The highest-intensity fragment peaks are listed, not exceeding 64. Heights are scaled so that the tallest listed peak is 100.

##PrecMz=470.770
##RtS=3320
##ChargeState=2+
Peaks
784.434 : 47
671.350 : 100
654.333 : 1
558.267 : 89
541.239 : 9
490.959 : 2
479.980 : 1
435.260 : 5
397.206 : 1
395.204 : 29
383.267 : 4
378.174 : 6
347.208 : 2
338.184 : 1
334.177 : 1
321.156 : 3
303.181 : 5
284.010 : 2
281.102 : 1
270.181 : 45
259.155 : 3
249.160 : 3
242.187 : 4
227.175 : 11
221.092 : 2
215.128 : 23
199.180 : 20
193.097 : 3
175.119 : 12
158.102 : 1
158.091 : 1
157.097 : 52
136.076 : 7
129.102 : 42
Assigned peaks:
| m/z | ion |
|---|---|
| 175.119 | y1+ |
| 338.184 | y2+ |
| 395.204 | y3+ |
| 558.267 | y4+ |
| 671.350 | y5+ |
| 784.434 | y6+ |
| 157.097 | b1+ |
| 270.181 | b2+ |
| 383.267 | b3+ |
| 158.091 | y1-NH3+ |
| 321.156 | y2-NH3+ |
| 378.174 | y3-NH3+ |
| 541.239 | y4-NH3+ |
| 129.102 | a1+ |
| 242.187 | a2+ |
| 193.097 | internal YG-CO |
| 199.180 | internal LL-CO |
| 221.092 | internal YG |
| 227.175 | internal LL |
| 334.177 | internal LYG |
| 136.076 | Y immonium |
| 158.102 | b1+ isotope |
Rank 1: [+43.0058]-LLLYGYR
ID confidence: 90%
Modifications: carbamylation on the N-terminus; Explained intensity: 91%; Organism: Homo sapiens; Neutral mass: 939.525 Da

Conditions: This sample is of Homo sapiens origin. Enzymatic digestion was performed using trypsin. Ion dissociation was performed by HCD.